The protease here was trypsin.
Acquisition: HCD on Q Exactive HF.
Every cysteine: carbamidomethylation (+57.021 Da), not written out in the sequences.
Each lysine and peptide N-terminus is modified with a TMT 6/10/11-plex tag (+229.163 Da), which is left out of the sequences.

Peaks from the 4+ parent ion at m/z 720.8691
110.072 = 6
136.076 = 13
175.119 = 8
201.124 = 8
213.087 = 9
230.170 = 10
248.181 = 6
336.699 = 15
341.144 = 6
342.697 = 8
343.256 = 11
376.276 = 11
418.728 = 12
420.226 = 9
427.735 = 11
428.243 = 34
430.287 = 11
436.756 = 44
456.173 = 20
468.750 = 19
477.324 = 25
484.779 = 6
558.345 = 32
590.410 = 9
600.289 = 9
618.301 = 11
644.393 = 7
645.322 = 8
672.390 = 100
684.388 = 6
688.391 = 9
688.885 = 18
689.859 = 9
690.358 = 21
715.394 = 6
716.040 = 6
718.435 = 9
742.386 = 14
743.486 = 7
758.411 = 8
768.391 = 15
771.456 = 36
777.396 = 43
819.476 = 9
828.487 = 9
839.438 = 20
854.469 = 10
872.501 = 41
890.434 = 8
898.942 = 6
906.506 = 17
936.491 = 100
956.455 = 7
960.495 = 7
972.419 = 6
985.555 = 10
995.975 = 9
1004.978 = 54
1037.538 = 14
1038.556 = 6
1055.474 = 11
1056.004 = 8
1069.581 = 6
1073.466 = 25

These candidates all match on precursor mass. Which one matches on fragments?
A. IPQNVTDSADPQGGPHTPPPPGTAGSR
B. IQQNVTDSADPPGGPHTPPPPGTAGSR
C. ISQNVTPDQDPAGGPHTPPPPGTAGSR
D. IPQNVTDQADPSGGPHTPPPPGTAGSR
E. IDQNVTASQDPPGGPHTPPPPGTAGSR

C
Matched fragment ions of the b and y series: 10 for A, 10 for B, 17 for C, 9 for D and 9 for E.

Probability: 0.99
Interpreted peaks:
H immonium	110.072
y1	175.119
internal VT	201.124
internal PD	213.087
intact tag	230.170
internal PDQ	341.144
b1	343.256
y9^2	420.226
b2	430.287
internal PDQD	456.173
y10^2	468.750
b3	558.345
a4	644.393
b4	672.390
y8	742.386
y17-H2O^2	768.391
b5	771.456
y17^2	777.396
y9	839.438
b6	872.501
y19^2	898.942
y10	936.491
y20^2	956.455
y21-H2O^2	995.975
y21^2	1004.978
y11	1037.538